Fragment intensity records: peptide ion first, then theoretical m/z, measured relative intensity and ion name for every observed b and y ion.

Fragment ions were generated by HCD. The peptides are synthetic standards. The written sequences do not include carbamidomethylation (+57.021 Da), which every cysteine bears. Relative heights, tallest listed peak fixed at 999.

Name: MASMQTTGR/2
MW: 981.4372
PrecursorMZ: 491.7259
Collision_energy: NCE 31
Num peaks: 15
175.119 39 y1
203.085 330 b2
232.140 46 y2
281.651 25 y5++
290.117 196 b3
333.188 86 y3
347.171 23 y6++
390.687 31 y7++
426.206 9 y8++
434.236 309 y4
549.216 7 b5
562.294 470 y5
693.335 272 y6
780.367 999 y7
851.404 450 y8

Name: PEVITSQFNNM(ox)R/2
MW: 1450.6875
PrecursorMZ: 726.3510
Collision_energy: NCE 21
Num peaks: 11
175.119 263 y1
227.103 558 b2
326.171 825 b3
439.255 521 b4
540.303 271 b5
550.240 224 y4
697.309 318 y5
912.399 572 y7
1013.447 999 y8
1126.531 469 y9
1225.599 322 y10

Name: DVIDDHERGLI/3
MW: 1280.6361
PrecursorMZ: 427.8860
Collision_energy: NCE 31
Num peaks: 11
132.102 482 y1
215.103 245 b2
362.709 538 y6++
420.222 425 y7++
458.309 268 y4
477.736 999 y8++
534.278 810 y9++
587.351 532 y5
724.410 445 y6
839.437 336 y7
954.464 614 y8

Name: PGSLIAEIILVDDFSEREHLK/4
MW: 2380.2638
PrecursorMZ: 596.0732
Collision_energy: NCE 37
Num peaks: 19
147.113 510 y1
155.081 201 b2
242.114 157 b3
260.197 394 y2
355.198 543 b4
468.282 370 b5
523.275 427 y8++
539.319 345 b6
580.788 240 y9++
638.302 319 y10++
668.361 964 b7
687.836 888 y11++
744.378 999 y12++
781.445 521 b8
800.920 546 y13++
898.474 198 y7
1160.569 263 y9
1275.596 376 y10
1374.665 186 y11

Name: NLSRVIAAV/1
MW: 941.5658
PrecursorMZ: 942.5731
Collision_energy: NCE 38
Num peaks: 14
118.086 16 y1
189.123 60 y2
228.134 999 b2
260.160 26 y3
315.166 156 b3
373.245 34 y4
471.267 857 b4
570.336 177 b5
628.414 95 y6
683.420 114 b6
715.446 60 y7
754.457 180 b7
825.494 183 b8
828.530 22 y8

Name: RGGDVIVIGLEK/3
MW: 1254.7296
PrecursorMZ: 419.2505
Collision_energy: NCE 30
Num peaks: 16
147.113 122 y1
271.151 5 b3
276.155 149 y2
280.176 27 y5++
299.669 7 b6++
329.710 5 y6++
349.203 6 b7++
386.178 781 b4
389.239 68 y3
446.261 501 y4
485.247 999 b5
559.345 462 y5
598.331 619 b6
658.413 426 y6
697.399 201 b7
771.497 29 y7

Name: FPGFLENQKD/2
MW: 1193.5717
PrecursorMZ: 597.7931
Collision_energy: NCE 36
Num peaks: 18
134.045 50 y1
245.128 246 b2
262.140 513 y2
302.150 999 b3
390.198 156 y3
447.222 99 y7++
449.218 140 b4
504.241 402 y4
524.259 556 y9++
562.302 110 b5
633.284 386 y5
691.345 102 b6
746.368 434 y6
805.388 74 b7
893.436 221 y7
933.446 311 b8
950.458 704 y8
1047.510 183 y9

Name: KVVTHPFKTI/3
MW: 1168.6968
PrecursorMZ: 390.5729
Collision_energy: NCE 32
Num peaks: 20
132.102 440 y1
228.171 45 b2
233.150 346 y2
303.186 745 y5++
327.239 56 b3
361.245 516 y3
371.716 220 y6++
422.240 96 y7++
428.287 109 b4
469.285 22 b8++
471.774 156 y8++
508.313 354 y4
519.808 22 b9++
521.308 169 y9++
565.346 207 b5
605.366 999 y5
742.425 57 y6
809.467 144 b7
843.472 104 y7
942.541 32 y8

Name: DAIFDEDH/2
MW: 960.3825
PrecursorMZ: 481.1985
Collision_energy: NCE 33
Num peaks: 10
156.077 999 y1
187.071 369 b2
271.104 336 y2
300.155 112 b3
331.624 25 y5++
388.167 35 y6++
400.146 192 y3
515.173 391 y4
662.242 820 y5
775.326 127 y6